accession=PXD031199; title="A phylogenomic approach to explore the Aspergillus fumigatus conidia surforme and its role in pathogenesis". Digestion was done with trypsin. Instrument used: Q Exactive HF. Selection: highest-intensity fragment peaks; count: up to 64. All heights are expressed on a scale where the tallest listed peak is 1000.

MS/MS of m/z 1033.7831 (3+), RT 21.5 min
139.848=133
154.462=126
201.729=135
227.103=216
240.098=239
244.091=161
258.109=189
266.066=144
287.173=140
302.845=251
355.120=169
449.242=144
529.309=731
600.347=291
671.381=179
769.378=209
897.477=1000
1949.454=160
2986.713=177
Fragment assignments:
529.309: y(4)
600.347: y(5)
671.381: y(6)
897.477: y(8)
449.242: y(8)++
258.109: b(2)
240.098: b(2)-H2O
227.103: internal PE
244.091: internal QD
First choice: QEQEREQGSEQEEQDEQDPEAAPERK [0.60]
Observed mass: 3098.327 Da